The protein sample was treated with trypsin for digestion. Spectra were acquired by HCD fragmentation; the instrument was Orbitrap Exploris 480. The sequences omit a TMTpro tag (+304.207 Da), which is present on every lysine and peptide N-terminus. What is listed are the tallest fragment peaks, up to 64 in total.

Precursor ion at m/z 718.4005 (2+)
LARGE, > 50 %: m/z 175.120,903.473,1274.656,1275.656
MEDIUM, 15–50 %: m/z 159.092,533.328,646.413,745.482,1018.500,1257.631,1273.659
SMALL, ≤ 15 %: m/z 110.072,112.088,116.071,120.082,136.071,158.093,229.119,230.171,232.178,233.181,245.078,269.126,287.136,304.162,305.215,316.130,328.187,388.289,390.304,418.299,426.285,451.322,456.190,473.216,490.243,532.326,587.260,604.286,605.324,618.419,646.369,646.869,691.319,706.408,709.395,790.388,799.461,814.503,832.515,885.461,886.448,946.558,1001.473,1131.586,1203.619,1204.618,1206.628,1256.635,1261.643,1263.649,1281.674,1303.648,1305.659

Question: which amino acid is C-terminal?
R = arginine.

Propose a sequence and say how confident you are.
  LDLVSNWER, 99%

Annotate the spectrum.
[(112.088, "immonium R-NH3"), (158.093, "y1-NH3"), (159.092, "immonium W"), (175.120, "y1"), (229.119, "internal DL"), (287.136, "y2-NH3"), (304.162, "y2"), (305.215, "cleaved tag"), (316.130, "internal WE"), (328.187, "internal DLV"), (390.304, "a1"), (418.299, "b1"), (473.216, "y3-NH3"), (490.243, "y3"), (533.328, "b2"), (587.260, "y4-NH3"), (604.286, "y4"), (618.419, "a3"), (646.413, "b3"), (691.319, "y5"), (709.395, "parent-H2O^2"), (745.482, "b4"), (790.388, "y6"), (814.503, "b5-H2O"), (832.515, "b5"), (885.461, "y7-H2O"), (886.448, "y7-NH3"), (903.473, "y7"), (946.558, "b6"), (1001.473, "y8-NH3"), (1018.500, "y8")]

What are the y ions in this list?
y1, y2, y3, y4, y5, y6, y7 and y8.

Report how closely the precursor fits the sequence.
Since the calculated m/z is 718.3969, the error works out to +5.1 ppm.

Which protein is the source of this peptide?
Spectrin alpha chain, erythrocytic 1 (Spta1, P08032), residues 344 to 352.